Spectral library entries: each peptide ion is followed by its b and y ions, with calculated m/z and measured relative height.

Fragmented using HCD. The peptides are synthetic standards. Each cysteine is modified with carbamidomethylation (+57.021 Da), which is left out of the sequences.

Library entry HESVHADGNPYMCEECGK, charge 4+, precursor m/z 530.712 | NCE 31
204.134	2	y2+
267.109	2	b2+
295.638	2	b5++
364.165	8	y3+
388.670	3	b7++
391.644	2	y6++
417.180	6	b8++
453.209	1	b4+
474.202	100	b9++
493.208	5	y4+
522.728	14	b10++
590.268	10	b5+
604.260	5	b11++
622.250	6	y5+
782.281	20	y6+
913.321	17	y7+
947.397	5	b9+

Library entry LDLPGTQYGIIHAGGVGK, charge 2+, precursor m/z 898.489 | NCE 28
204.134	4	y2+
229.118	5	b2+
342.202	3	b3+
360.224	1	y4+
417.246	4	y5+
488.283	5	y6+
625.342	9	y7+
650.854	2	y13++
679.365	2	y14++
718.880	11	b14++
725.383	2	b7+
727.891	100	y15++
738.426	7	y8+
784.433	29	y16++
841.947	2	y17++
851.510	2	y9+
888.446	2	b8+
908.531	12	y10+
1071.595	11	y11+
1199.653	4	y12+
1300.701	2	y13+
1308.695	1	b12+
1357.722	4	y14+
1454.775	7	y15+

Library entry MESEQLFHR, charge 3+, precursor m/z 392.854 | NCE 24
175.119	38	y1+
230.127	5	y3++
261.090	19	b2+
286.669	4	y4++
312.178	54	y2+
350.698	12	y5++
415.219	6	y6++
458.735	74	y7++
459.246	100	y3+
477.165	7	b4+
523.257	53	y8++
572.330	42	y4+
605.224	7	b5+
700.389	37	y5+
829.432	9	y6+

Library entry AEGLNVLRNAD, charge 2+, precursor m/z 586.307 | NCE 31
134.045	5	y1+
201.087	62	b2+
205.082	6	y2+
258.108	79	b3+
319.125	5	y3+
371.193	11	b4+
401.214	2	y7++
427.248	3	b8++
457.756	2	y8++
475.226	41	y4+
484.270	8	b9++
485.235	6	b5+
519.788	5	b10++
550.788	2	y10++
584.304	9	b6+
588.310	87	y5+
687.378	38	y6+
697.388	2	b7+
801.421	100	y7+
853.489	7	b8+
914.505	9	y8+
967.532	4	b9+
971.527	60	y9+
1100.569	2	y10+

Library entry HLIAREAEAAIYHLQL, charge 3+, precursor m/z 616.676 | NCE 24
132.102	27	y1+
251.150	60	b2+
260.160	35	y2+
364.234	6	b3+
373.245	8	y3+
396.230	8	b7++
460.751	12	b8++
496.270	12	b9++
510.303	10	y4+
531.788	35	b10++
588.330	42	b11++
669.862	38	b12++
673.367	10	y5+
738.391	58	b13++
742.896	13	y13++
786.451	4	y6+
791.452	6	b7+
794.933	52	b14++
799.438	100	y14++
855.981	29	y15++
857.488	6	y7+
858.963	13	b15++
928.525	6	y8+
1175.653	4	b11+
1338.716	10	b12+

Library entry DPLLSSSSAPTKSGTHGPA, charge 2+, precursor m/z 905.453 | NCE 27
244.129	9	y3+
326.171	82	b3+
381.188	18	y4+
439.255	45	b4+
526.287	27	b5+
626.289	9	y7+
686.329	18	y15++
742.871	27	y16++
783.892	27	b16++
799.413	9	y17++
812.402	45	b17++
847.939	100	y18++
858.420	9	b9+
952.485	91	y10+
1023.522	27	y11+
1110.554	18	y12+
1197.586	18	y13+
1284.618	18	y14+
1371.650	45	y15+

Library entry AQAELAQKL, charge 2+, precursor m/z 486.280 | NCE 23
132.102	2	y1+
200.103	54	b2+
260.197	12	y2+
271.140	12	b3+
388.255	5	y3+
400.183	6	b4+
420.732	4	b8++
450.761	8	y8++
459.293	13	y4+
513.267	9	b5+
572.377	13	y5+
584.304	5	b6+
701.419	21	y6+
712.362	8	b7+
772.456	100	y7+
840.457	3	b8+

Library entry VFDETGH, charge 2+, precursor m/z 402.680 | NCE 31
156.077	100	y1+
213.098	62	y2+
314.146	41	y3+
443.188	19	y4+
558.215	54	y5+
705.284	33	y6+

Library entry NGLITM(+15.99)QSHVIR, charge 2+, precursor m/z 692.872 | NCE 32
172.072	39	b2+
175.119	17	y1+
285.156	100	b3+
288.203	12	y2+
387.271	12	y3+
398.240	6	b4+
443.732	4	y7++
494.256	25	y8++
524.330	12	y4+
550.798	15	y9++
607.340	6	y10++
611.362	21	y5+
635.850	6	y11++
739.421	25	y6+
886.456	18	y7+
987.504	74	y8+
998.472	2	b9+
1097.541	3	b10+
1100.588	41	y9+
1210.625	2	b11+

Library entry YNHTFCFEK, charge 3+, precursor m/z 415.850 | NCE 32
147.113	100	y1+
208.090	2	b3++
212.116	3	y3++
258.614	2	b4++
276.155	50	y2+
278.114	5	b2+
292.131	3	y4++
332.148	3	b5++
365.665	2	y5++
415.172	32	b3+
423.224	71	y3+
484.718	22	y7++
516.220	34	b4+
541.740	17	y8++
583.254	70	y4+
663.289	9	b5+
730.323	29	y5+
823.319	7	b6+
831.371	47	y6+